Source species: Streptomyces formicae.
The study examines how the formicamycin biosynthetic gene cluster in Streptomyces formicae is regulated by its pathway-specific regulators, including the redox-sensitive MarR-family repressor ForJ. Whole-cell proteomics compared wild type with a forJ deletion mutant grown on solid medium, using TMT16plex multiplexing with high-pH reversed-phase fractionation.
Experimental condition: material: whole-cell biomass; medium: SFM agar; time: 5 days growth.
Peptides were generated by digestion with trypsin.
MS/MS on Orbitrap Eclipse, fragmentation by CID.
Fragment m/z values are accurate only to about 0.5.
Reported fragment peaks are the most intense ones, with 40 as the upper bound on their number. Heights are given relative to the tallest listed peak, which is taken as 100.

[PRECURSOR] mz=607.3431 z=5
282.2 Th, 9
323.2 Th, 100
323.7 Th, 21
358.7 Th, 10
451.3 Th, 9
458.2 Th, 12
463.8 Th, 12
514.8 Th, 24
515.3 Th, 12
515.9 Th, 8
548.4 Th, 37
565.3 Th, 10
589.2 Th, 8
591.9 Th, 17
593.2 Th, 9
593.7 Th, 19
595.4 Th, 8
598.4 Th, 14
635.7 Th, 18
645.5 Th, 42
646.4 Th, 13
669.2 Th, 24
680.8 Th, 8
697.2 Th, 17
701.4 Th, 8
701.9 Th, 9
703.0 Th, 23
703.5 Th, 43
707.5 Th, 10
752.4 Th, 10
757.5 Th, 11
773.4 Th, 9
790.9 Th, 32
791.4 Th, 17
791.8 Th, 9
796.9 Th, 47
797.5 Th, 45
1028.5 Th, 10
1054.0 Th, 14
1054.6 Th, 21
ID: (+304.21)-AFNDYLTANSSADK(+304.21)PIAPPK(+304.21)
Estimated confidence: 90%
Mods: a TMTpro tag on the N-terminus, a TMTpro tag on K14 and a TMTpro tag on K20 | Chemical formula: C119[13C]21H221N27[15N]6O40 | Precursor error: -0.3 ppm | Explained intensity: 38% | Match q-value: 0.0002 | Organism: Streptomyces formicae | Residues the ladder does not order: A1-D4, Y5-L6, A8-S10, S11-K14, P15-A17
Assigned peaks:
323.2 y3++
451.3 y1
463.8 y6++
548.4 y2
635.7 y13+++
645.5 y3
646.4 y3 M+1
669.2 y14+++
701.4 b10++
752.4 b4
1028.5 b6
1054.0 b14++